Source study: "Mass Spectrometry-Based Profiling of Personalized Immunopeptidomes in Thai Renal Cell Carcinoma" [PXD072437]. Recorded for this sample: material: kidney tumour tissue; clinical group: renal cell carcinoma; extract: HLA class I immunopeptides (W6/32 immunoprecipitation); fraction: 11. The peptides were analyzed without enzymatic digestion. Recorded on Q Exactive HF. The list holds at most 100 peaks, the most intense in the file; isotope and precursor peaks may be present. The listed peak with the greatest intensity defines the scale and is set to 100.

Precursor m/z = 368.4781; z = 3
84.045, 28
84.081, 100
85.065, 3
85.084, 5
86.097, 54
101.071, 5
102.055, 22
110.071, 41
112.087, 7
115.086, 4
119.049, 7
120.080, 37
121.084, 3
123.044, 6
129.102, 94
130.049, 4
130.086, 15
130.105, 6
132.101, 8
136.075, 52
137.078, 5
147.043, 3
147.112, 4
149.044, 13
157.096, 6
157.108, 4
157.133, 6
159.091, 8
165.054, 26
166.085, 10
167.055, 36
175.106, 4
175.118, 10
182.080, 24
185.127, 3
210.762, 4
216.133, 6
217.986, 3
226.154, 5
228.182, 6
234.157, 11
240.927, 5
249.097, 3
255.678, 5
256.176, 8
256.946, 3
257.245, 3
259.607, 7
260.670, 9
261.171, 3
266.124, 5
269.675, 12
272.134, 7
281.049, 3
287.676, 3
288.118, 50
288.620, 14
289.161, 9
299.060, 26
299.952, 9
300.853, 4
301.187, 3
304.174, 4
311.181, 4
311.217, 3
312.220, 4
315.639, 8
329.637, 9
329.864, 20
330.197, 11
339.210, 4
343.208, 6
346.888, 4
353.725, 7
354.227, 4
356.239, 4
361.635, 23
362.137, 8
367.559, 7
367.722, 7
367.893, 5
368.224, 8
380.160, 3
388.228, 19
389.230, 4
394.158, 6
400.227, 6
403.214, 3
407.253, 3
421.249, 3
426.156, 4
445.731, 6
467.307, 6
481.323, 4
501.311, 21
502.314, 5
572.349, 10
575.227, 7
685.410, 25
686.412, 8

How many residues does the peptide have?
9 amino acid residues.

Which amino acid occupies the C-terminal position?
Y, tyrosine.

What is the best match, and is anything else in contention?
HQHDGM[Oxidation]EAY
Assignment confidence: 99%

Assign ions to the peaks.
mz,ion
182.080,y1
266.124,b2
259.607,b4^2+
575.227,b5
288.118,b5^2+
361.635,b6^2+
426.156,b7^2+
249.097,b2-NH3
84.045,imm E-H2O
101.071,imm Q
102.055,imm E
110.071,imm H
136.075,imm Y
137.078,imm Y isotope
288.620,b5^2+ isotope
362.137,b6^2+ isotope

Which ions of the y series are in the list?
y1.